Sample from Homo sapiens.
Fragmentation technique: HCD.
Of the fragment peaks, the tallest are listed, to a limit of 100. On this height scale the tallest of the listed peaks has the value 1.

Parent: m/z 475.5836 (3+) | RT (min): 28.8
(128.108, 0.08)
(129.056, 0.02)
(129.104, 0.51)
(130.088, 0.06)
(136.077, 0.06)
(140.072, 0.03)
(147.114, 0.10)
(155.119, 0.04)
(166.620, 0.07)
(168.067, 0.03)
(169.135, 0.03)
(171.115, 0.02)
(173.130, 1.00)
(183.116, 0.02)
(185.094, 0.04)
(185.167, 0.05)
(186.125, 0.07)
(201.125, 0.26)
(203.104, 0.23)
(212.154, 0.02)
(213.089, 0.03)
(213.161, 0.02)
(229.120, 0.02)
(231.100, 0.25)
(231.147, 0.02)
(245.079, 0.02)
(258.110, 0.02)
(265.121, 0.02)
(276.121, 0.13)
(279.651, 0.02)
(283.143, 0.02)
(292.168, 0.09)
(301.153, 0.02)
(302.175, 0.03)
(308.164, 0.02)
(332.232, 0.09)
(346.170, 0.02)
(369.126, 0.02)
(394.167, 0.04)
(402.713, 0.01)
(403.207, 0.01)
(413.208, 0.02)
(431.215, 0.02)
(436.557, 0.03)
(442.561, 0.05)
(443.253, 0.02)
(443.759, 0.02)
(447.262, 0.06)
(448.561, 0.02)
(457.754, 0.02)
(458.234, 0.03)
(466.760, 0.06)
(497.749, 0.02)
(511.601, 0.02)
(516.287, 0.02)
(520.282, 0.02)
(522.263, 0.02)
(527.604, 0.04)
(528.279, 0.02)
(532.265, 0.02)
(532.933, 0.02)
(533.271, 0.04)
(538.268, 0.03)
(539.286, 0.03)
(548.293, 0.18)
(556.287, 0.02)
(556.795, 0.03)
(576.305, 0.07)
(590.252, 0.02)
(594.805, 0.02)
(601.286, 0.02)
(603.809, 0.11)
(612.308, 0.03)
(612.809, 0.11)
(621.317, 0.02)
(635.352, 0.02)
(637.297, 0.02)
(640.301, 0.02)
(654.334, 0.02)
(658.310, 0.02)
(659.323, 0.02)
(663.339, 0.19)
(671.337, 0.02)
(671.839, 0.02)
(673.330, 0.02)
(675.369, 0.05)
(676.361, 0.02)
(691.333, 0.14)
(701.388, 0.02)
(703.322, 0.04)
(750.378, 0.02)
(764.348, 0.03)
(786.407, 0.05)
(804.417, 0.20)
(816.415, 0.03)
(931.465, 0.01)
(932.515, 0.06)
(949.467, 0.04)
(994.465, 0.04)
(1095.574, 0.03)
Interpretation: VTEYKIDEDGKK
Certainty: confident, 99%
Close rivals: n/a
Mods: none; Chemical formula: C62H101N15O23; Error: +6.7 ppm; Intensity explained: 73%; Organism: Homo sapiens
Annotated peaks: [(147.114, "y1"), (332.232, "y3"), (166.620, "y3++"), (447.262, "y4"), (576.305, "y5"), (691.333, "y6"), (346.170, "y6++"), (804.417, "y7"), (402.713, "y7++"), (932.515, "y8"), (466.760, "y8++"), (1095.574, "y9"), (548.293, "y9++"), (612.809, "y10++"), (663.339, "y11++"), (442.561, "y11+++"), (201.125, "b2"), (129.104, "y1-H2O"), (130.088, "y1-NH3"), (279.651, "y5-H2O++"), (786.407, "y7-H2O"), (457.754, "y8-H2O++"), (539.286, "y9-H2O++"), (603.809, "y10-H2O++"), (654.334, "y11-H2O++"), (183.116, "b2-H2O"), (173.130, "a2"), (302.175, "a3"), (186.125, "internal GK"), (203.104, "internal TE-CO"), (213.089, "internal TE-H2O"), (229.120, "internal ID"), (231.100, "internal TE"), (245.079, "internal DE"), (292.168, "internal YK"), (301.153, "internal DGK"), (394.167, "internal TEY"), (520.282, "internal YKID"), (522.263, "internal TEYK"), (136.077, "imm. Y")]